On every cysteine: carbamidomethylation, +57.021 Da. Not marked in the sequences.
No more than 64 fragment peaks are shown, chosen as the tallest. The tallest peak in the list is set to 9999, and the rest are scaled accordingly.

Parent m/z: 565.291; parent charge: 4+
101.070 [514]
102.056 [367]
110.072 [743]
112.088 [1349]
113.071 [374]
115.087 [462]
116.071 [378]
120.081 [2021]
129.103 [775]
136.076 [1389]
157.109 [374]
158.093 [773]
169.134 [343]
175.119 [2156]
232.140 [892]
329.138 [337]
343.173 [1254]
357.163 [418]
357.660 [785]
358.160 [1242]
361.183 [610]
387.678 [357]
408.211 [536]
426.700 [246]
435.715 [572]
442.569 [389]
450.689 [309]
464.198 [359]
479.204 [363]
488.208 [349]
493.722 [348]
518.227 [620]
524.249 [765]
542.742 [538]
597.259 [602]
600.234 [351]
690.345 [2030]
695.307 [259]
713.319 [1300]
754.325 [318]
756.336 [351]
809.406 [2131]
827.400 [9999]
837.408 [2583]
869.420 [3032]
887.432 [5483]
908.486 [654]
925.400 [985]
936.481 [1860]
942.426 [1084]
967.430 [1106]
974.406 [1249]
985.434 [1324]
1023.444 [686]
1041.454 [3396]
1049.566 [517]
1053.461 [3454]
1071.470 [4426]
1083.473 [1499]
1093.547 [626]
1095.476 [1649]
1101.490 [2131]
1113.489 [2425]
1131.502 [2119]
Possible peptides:
- NRHPGQFVLVQLDTEYGER (prob. 99%)
Backbone bonds with an ion: 8 of 18 | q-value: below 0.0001 | Protein: Sulfide dehydrogenase subunit beta (sudB, A0A0B7GTU7) | Neutral mass: 2257.135 Da
Fragment annotation:
175.119 → y1
361.183 → y3
524.249 → y4
408.211 → b3
690.345 → b6
837.408 → b7
936.481 → b8
1049.566 → b9
157.109 → y1-H2O
158.093 → y1-NH3
343.173 → y3-H2O
908.486 → a8
101.070 → Imm-Q
102.056 → Imm-E
110.072 → Imm-H
112.088 → Imm-R-NH3
120.081 → Imm-F
136.076 → Imm-Y

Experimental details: Experimental condition: material: cell pellet. The digesting enzyme was trypsin. The mass spectrometer was Q Exactive.